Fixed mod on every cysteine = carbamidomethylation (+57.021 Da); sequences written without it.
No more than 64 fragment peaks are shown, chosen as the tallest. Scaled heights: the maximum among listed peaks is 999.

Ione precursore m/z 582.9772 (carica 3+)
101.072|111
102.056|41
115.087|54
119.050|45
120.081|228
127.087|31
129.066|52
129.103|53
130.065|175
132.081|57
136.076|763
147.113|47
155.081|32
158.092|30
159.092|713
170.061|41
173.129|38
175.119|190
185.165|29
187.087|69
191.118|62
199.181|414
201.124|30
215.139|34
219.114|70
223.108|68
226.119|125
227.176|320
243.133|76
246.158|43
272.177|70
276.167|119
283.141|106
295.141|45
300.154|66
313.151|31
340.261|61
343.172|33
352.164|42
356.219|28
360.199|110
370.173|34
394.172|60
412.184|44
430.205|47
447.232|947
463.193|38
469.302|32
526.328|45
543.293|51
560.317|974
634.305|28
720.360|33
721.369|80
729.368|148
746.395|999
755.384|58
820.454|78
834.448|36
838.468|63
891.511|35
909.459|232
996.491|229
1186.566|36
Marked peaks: 746.395 y6; 560.317 y5; 447.232 y4; 136.076 imm Y; 159.092 imm W; 199.181 a2; 227.176 b2; 909.459 y7; 996.491 y8; 175.119 y1; 729.368 y6-NH3; 226.119 PQ internal; 101.072 imm Q; 360.199 y3; 283.141 GPQ internal; 820.454 b8-H2O; 243.133 LE internal; 300.154 LEG internal; 838.468 b8; 340.261 b3; 543.293 y5-NH3; 430.205 y4-NH3; 526.328 b5; 295.141 PQS-H2O internal; 412.184 EGPQ internal; 246.158 y2; 102.056 imm E; 173.129 LS-CO internal; 215.139 LE-CO internal; 370.173 GPQS internal; 343.172 y3-NH3; 155.081 GP internal; 469.302 b4; 127.087 GP-CO internal; 313.151 PQS internal; 158.092 y1-NH3; 201.124 LS internal; 356.219 LLE internal
Leading candidate: LLLEGPQSYWLSNAR (99%)
Modified residues: none | Calculated mass: 1745.9101 Da | Precursor error: -0.2 ppm | Intensity explained: 81% | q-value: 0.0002 | Protein: Adenylosuccinate synthetase (Tb11.02.1120, Q386E7) | Protein's organism: Trypanosoma brucei | Order not shown by the fragments: P6-Q7

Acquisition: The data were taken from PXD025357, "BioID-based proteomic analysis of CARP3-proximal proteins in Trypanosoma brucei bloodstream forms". Biological source: Trypanosoma brucei. Sample conditions: material: cells; time: bloodstream form. Digestion was done with trypsin. The data come from Q Exactive. Charge deconvolution was applied to those fragments whose charge was readable.